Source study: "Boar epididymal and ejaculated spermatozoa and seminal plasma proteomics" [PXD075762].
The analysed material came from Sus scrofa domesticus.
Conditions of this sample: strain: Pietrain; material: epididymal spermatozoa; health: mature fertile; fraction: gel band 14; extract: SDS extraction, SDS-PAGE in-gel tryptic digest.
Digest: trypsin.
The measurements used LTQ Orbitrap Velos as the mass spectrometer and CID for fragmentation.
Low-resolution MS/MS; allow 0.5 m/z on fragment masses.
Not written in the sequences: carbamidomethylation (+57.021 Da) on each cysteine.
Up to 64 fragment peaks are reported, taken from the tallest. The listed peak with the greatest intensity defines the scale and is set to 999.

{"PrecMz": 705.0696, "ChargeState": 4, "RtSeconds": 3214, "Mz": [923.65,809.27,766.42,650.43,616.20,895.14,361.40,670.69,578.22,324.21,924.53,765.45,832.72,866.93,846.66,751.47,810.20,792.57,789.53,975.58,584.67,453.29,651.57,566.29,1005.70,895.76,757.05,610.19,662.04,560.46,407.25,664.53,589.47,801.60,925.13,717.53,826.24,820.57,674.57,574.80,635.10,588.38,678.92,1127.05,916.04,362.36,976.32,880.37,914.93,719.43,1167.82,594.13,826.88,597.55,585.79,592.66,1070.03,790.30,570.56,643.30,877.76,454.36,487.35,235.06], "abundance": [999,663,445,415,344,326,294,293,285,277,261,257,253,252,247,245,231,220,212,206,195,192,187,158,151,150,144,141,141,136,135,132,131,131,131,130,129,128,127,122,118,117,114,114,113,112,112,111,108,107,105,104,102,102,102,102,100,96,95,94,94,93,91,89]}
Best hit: YCEINEYGGN(+0.98)SFSKPCIFPSKYR
Confidence in the match: 80%
Lower-ranked matches: YCEIN(+0.98)EYGGNSFSKPCIFPSKYR, probability 10%
Protein match: Epididymal sperm-binding protein 1 (ELSPBP1, Q7YR83); Position in protein: 114-136; Observed mass: 2816.249 Da
Explained peaks, assuming the first:
| m/z | ion |
|---|---|
| 650.43 | y5+ |
| 765.45 | y12++ |
| 578.22 | y14+++ +N(+0.98)S |
| 895.14 | y15++ +G |
| 923.65 | y16++ +G |
| 616.20 | y16+++ |
| 324.21 | b2+ +YC |
| 453.29 | b3+ +E |
| 566.29 | b4+ +I |
| 809.27 | b6+ or y13++ |
| 1167.82 | y9+ or b20-H2O++ |
| 651.57 | y5+ iso1 |